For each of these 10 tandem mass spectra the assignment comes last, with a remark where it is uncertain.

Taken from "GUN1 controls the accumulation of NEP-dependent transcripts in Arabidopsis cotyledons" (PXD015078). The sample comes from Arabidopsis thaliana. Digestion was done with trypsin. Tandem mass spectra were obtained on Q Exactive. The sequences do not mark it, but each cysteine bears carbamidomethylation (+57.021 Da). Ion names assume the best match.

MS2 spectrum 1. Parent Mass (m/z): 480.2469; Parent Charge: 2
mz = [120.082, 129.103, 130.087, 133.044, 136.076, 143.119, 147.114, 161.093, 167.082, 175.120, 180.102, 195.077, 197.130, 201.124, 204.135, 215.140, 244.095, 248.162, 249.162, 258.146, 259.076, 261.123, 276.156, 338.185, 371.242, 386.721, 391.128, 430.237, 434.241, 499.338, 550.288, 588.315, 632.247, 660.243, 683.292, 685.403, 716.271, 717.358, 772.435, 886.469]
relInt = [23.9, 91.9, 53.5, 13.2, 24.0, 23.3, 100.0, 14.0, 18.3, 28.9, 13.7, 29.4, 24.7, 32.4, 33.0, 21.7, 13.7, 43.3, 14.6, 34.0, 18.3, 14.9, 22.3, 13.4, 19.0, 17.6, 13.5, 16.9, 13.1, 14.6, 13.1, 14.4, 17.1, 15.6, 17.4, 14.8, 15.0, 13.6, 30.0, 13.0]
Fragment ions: 129.10 (y1-H2O) | 130.09 (y1-NH3) | 147.11 (y1) | 201.12 (y2-NH3) | 215.14 (a2) | 244.10 (int(EGG)) | 588.32 (y7) | 717.36 (y8)
Matches:
1. EIEGGGQAAK, probability 65%

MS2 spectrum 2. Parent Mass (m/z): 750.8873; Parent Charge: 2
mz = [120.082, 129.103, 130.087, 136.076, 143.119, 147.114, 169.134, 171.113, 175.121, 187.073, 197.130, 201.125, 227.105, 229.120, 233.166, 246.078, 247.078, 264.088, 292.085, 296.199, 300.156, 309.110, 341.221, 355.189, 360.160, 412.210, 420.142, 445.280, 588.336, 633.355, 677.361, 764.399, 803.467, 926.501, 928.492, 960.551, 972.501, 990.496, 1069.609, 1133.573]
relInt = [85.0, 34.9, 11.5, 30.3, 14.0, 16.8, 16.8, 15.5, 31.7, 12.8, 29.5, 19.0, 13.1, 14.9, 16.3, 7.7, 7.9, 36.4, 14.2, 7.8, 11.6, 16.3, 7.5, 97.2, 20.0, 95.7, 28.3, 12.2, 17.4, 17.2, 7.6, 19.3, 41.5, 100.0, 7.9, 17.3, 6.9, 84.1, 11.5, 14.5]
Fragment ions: -
Matches: not identified

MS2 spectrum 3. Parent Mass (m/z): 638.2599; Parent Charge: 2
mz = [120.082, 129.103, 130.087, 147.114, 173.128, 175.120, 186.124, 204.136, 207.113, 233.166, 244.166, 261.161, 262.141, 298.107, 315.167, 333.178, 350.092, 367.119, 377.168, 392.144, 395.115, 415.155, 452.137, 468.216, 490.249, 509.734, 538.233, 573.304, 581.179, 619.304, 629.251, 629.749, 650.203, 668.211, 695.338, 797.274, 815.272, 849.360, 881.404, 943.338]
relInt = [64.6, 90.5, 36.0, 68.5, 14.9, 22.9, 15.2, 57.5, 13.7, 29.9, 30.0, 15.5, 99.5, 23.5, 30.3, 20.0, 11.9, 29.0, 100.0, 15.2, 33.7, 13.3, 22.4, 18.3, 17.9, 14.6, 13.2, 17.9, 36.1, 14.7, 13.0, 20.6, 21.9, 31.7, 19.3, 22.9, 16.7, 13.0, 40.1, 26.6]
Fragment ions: -
Matches: unidentified

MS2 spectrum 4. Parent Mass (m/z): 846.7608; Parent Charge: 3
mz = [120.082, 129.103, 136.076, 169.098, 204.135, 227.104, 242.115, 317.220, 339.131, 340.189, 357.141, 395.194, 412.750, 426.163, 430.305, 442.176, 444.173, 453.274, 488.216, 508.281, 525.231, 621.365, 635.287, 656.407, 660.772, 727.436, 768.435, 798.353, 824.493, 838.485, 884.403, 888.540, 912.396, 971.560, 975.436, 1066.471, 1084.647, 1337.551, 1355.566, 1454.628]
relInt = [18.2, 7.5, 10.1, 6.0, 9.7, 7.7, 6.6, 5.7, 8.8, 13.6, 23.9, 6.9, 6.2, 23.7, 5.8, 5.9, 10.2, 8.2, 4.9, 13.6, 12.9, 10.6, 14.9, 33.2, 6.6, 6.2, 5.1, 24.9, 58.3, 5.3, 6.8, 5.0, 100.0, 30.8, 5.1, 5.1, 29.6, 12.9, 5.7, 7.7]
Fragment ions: -
Matches: none found

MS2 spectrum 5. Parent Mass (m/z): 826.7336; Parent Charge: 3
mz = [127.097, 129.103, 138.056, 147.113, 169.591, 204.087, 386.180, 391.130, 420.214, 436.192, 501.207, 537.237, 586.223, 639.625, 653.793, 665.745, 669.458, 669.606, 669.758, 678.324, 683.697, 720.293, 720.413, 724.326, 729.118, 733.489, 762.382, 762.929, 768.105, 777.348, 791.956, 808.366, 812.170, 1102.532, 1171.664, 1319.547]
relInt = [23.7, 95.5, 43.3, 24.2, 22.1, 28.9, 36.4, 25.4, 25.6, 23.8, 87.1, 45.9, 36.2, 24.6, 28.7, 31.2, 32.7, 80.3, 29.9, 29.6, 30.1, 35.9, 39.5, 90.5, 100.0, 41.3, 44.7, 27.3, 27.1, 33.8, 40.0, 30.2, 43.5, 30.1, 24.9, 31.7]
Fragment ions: -
Matches: none found

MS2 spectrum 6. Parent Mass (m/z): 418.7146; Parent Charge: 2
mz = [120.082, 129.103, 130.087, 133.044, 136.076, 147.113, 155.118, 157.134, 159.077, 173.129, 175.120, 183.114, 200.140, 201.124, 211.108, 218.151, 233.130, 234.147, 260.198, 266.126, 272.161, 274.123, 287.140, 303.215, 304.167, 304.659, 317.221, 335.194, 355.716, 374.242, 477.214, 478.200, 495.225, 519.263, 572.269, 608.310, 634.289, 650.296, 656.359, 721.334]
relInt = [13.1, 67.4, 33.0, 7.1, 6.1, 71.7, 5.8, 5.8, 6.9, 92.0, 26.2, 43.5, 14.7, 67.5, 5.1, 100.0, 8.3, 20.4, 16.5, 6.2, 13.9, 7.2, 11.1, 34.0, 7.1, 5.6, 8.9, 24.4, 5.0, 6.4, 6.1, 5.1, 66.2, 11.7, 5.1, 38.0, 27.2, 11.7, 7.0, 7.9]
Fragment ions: 129.10 (y1-H2O) | 130.09 (y1-NH3) | 133.04 (immonium C(cam)) | 147.11 (y1) | 201.12 (a2) | 211.11 (b2-H2O) | 234.15 (y2) | 304.66 (y5++) | 335.19 (y3) | 477.21 (y4-H2O) | 478.20 (y4-NH3) | 495.23 (y4) | 608.31 (y5)
Matches:
1. EVICTSK, probability 95%

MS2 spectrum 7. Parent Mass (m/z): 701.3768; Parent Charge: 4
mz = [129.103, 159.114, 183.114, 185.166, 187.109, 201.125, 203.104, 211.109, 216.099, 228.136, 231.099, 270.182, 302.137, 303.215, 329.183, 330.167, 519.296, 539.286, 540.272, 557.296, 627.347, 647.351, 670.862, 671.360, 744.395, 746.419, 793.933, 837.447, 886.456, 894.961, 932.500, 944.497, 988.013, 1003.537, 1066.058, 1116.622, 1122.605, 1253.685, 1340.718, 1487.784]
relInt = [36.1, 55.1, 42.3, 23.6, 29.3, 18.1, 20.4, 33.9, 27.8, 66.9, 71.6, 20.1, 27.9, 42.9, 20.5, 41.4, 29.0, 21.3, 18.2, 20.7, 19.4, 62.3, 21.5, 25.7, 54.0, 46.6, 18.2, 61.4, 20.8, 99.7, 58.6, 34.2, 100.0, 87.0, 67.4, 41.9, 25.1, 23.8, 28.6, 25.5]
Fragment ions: -
Matches: unassigned

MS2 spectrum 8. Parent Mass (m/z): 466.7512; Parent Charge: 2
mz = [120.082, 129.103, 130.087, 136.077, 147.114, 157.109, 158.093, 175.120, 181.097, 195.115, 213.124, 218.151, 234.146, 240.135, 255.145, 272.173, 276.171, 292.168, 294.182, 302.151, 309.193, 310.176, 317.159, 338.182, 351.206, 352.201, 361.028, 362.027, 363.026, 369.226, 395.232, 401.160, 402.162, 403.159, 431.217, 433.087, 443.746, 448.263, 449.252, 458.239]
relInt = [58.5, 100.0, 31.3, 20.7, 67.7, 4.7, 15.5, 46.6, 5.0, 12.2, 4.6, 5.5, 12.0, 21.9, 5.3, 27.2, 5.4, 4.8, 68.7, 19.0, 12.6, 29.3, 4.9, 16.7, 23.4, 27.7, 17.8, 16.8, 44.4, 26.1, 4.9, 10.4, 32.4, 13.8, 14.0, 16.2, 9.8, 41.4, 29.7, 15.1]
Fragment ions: -
Matches: no reliable match

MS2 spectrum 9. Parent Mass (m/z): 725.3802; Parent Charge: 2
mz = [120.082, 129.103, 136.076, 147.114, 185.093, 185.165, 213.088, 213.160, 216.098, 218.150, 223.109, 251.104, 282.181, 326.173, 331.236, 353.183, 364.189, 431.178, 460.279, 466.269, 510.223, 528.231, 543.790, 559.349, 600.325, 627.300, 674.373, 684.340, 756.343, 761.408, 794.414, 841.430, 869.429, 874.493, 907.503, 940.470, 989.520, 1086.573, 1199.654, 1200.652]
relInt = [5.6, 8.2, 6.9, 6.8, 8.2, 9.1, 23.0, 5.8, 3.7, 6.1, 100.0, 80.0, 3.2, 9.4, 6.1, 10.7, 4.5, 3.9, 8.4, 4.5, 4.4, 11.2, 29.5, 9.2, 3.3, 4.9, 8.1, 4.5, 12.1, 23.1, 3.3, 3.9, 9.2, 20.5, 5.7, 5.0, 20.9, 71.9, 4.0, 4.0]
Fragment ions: -
Matches: unknown

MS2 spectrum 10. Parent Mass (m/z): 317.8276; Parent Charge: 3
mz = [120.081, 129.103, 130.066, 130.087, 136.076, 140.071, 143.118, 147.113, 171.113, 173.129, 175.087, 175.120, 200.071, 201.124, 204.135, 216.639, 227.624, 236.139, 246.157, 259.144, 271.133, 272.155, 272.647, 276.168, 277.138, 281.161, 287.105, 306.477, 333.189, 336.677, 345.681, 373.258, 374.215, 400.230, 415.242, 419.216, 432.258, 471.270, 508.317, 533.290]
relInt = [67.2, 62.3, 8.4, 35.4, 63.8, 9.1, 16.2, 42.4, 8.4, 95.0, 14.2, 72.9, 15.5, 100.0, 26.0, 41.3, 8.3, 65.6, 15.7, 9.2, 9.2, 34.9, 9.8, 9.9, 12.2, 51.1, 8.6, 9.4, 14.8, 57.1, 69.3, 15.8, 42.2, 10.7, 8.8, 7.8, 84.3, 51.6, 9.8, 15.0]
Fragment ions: 120.08 (immonium F) | 175.12 (y1) | 216.64 (y3++) | 272.16 (y4-H2O++) | 272.65 (y4-NH3++) | 281.16 (y4++) | 336.68 (y5-H2O++) | 345.68 (y5++) | 415.24 (y3-NH3) | 419.22 (y6++)
Matches:
1. NFEETRR, probability 90%